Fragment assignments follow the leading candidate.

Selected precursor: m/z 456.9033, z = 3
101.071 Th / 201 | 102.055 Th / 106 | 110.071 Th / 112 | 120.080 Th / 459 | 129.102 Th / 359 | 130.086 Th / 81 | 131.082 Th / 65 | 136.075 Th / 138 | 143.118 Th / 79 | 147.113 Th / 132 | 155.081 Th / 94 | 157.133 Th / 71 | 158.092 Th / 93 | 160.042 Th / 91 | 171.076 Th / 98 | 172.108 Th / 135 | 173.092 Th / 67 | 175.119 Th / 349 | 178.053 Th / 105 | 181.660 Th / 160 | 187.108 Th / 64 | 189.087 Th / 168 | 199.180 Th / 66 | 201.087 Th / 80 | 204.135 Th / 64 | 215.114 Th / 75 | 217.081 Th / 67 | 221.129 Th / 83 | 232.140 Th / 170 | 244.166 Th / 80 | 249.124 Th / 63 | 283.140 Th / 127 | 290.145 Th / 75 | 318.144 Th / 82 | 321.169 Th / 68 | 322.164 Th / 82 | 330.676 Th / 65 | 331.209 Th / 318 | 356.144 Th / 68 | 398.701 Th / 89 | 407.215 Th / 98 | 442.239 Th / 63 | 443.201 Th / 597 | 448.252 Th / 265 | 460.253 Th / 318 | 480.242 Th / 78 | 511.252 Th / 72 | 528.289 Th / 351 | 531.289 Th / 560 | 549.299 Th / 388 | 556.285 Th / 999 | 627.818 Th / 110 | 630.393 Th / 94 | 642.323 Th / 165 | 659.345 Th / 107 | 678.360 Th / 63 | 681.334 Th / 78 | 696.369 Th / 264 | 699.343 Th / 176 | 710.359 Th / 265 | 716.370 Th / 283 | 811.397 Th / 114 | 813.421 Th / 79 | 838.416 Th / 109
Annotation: 175.119 [y1 +R], 232.140 [y2 +G], 331.209 [y3 +V], 460.253 [y4 +E], 531.289 [y5 +A], 659.345 [y6 +Q], 716.370 [y7 +G], 813.421 [y8 +P], 407.215 [y8^2], 443.201 [b3 +(cam)-NRD], 556.285 [b4 +L], 710.359 [b6 +PG], 838.416 [b7 +Q], 158.092 [y1-17], 215.114 [y2-17], 442.239 [y4-18], 642.323 [y6-17], 321.169 [y6-18^2], 699.343 [y7-17], 398.701 [y8-17^2], 528.289 [a4], 155.081 [internal-PG], 173.092 [internal-AE-28], 201.087 [internal-AE], 283.140 [internal-PGQ], 101.071 [imm(Q)], 102.055 [imm(E)]
Possible peptides:
#1 (cam)-NRDLPGQAEVGR | more likely than not
#2 NRD(cam)LPGQAEVGR | less likely
Precursor neutral mass: 1367.688 Da

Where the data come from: The origin of the sample is Mus musculus. Sample details: material: keratinocytes; genotype: Cre-inducible TurboID-MAP3K1 transgenic. Cleaved with trypsin. The measurements used Orbitrap Eclipse as the mass spectrometer and HCD for fragmentation.